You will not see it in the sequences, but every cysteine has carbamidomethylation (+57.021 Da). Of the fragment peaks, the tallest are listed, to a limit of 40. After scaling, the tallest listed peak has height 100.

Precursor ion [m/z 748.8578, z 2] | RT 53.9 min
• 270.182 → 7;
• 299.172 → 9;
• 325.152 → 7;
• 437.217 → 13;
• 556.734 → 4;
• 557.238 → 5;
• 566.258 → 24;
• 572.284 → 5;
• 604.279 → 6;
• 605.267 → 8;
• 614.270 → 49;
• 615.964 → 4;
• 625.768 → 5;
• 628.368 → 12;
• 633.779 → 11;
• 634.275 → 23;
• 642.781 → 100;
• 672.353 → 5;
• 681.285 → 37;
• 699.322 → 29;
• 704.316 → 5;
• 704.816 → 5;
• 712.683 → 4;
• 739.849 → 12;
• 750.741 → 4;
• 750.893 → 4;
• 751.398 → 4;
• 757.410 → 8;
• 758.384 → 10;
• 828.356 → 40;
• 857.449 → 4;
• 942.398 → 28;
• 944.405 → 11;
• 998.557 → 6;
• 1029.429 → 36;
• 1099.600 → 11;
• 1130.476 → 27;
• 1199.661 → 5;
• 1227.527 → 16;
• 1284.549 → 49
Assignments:
ion	m/z
y3	437.217
y4	566.258
y5	681.285
y6	828.356
y7	942.398
y8	1029.429
y9	1130.476
y10	1227.527
y10++	614.270
y11	1284.549
y11++	642.781
y12++	699.322
b3	270.182
y9-H2O++	556.734
y10-H2O++	605.267
y11-H2O++	633.779
prec-H2O++	739.849
y9-H2O++ isotope	557.238
Matches: {"VIGPTSNFDEFDR": "99%"}
Formula: C66H97N17O23 | Calculated mass: 1495.6943 Da | Backbone bonds with an ion: 10 of 12

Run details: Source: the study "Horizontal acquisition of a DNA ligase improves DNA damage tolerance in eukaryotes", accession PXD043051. The biological material was derived from Adineta vaga. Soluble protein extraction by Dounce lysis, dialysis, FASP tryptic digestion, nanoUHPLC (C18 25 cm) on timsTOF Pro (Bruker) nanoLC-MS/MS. Recorded for this sample: material: whole animal soluble protein extract. The proteins underwent trypsin digestion. The instrument used was timsTOF Pro.